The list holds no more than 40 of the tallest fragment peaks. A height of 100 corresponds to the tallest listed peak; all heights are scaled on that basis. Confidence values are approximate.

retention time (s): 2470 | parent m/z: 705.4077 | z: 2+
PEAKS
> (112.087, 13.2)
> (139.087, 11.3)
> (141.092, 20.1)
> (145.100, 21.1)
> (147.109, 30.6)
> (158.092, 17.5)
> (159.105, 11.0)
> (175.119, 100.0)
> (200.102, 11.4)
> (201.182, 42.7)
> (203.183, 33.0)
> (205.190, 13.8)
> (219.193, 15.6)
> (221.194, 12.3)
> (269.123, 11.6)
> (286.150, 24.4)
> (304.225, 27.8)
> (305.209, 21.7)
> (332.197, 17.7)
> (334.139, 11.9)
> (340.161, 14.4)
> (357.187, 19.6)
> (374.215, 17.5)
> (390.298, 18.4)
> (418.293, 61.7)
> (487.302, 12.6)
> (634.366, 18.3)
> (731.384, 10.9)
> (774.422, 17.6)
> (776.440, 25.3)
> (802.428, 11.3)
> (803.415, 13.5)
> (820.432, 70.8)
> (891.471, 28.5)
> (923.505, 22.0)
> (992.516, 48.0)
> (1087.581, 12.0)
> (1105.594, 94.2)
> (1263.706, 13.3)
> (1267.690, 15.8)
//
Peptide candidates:
1. [+304.2054]-LTAN[+0.9840]AFLAQR (75%)
Precursor neutral mass: 1408.801 Da
Assigned peaks: y1 = 175.12, y3 = 374.22, y4 = 487.30, y5 = 634.37, y7 = 820.43, y8 = 891.47, y9 = 992.52, b1 = 418.29, b5 = 776.44, b6 = 923.51, y1-17 = 158.09, y2-17 = 286.15, y3-17 = 357.19, y7-17 = 803.42, a1 = 390.30, internal-AQ = 200.10, internal-AFL = 332.20, internal-N[+0.9840]AF = 334.14, imm R-17 = 112.09

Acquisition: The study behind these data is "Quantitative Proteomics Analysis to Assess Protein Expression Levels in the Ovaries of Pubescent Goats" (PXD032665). Taxonomy: Capra hircus. Sample details: strain: Anhui white goat; material: ovary; itraq mix: prepubertal and pubertal ovaries. Protease used: trypsin. Instrument used: Q Exactive HF.